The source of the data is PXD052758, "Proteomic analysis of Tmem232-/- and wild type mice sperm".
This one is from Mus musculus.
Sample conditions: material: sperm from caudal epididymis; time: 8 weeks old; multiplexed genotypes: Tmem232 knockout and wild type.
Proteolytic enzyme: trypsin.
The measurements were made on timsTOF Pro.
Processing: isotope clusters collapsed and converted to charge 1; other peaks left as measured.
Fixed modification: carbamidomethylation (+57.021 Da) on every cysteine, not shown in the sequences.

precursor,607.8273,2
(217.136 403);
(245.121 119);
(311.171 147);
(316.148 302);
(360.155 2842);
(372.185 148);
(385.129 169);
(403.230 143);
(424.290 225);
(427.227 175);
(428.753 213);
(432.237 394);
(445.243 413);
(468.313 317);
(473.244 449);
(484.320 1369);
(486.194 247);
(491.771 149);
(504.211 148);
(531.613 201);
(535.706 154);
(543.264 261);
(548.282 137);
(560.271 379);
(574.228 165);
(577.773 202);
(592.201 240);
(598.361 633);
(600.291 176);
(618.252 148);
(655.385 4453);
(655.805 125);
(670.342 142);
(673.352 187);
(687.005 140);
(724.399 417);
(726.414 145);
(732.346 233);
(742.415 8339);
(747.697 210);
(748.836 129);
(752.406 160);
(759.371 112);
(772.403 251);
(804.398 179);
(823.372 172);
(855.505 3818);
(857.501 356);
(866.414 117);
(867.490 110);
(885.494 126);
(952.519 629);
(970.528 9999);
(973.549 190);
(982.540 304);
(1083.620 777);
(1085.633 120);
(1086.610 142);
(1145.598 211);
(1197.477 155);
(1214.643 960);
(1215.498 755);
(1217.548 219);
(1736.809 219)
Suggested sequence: MIDLSGNPVLR - confident, 99%
Modifications: none
Molecular formula: C52H91N15O16S
Theoretical neutral mass: 1213.6489 Da
Error: -7.3 ppm
Matched intensity: 80%
Bonds covered: 7 of 10
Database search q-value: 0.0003
From protein: CDP-diacylglycerol--inositol 3-phosphatidyltransferase (Cdipt, Q8VDP6)
Protein's organism: Mus musculus
Neutral mass: 1213.640 Da
Ions assigned: 970.528 [y9]; 742.415 [y7]; 655.385 [y6]; 855.505 [y8]; 360.155 [b3]; 484.320 [y4]; 1214.643 [prec]; 1083.620 [y10]; 598.361 [y5]; 952.519 [y9-H2O]; 473.244 [b4]; 724.399 [y7-H2O]; 445.243 [a4]; 217.136 [a2]; 560.271 [b5]; 316.148 [internal DLS]; 372.185 [internal LSGN]; 311.171 [internal NPV]